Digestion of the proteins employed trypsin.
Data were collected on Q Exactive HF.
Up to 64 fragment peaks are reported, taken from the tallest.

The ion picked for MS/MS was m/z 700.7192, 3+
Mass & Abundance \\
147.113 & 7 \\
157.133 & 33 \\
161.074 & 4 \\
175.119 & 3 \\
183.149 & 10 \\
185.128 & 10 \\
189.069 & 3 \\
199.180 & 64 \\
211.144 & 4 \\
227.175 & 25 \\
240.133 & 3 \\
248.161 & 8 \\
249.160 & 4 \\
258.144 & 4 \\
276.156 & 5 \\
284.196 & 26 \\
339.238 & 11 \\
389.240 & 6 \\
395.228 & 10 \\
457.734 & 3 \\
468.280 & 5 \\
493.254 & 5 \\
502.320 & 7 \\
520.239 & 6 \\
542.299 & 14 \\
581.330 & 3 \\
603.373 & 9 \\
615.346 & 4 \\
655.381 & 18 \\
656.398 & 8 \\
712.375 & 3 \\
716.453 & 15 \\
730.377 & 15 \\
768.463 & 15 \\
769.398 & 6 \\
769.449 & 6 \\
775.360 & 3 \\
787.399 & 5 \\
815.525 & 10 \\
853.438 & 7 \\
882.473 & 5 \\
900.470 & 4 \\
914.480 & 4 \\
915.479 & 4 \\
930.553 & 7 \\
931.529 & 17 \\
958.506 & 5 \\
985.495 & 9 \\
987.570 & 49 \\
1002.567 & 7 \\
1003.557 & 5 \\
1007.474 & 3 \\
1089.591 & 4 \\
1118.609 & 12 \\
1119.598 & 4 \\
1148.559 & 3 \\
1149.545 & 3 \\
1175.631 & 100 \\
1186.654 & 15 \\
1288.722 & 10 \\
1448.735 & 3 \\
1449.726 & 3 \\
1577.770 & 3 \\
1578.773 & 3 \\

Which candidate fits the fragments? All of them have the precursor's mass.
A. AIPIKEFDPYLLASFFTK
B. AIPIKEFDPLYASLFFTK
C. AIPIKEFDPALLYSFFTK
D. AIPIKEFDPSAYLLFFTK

Choose D, AIPIKEFDPSAYLLFFTK. b and y ions that find a matching peak: 11 for A, 12 for B, 11 for C and 15 for D.

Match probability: 0.99
Assigned peaks: 147.113 is y1+, 157.133 is a2+, 185.128 is b2+, 248.161 is y2+, 339.238 is internal-PIK, 395.228 is y3+, 468.280 is internal-PIKE, 520.239 is internal-KEFD, 542.299 is y4+, 615.346 is internal-PIKEF, 655.381 is y5+, 730.377 is internal-PIKEFD, 768.463 is y6+, 853.438 is y14++, 931.529 is y7+, 958.506 is y16++, 1002.567 is y8+, 1089.591 is y9+, 1186.654 is y10+, 1448.735 is y12+, 1449.726 is y12+ isotope, 1577.770 is y13+, 1578.773 is y13+ isotope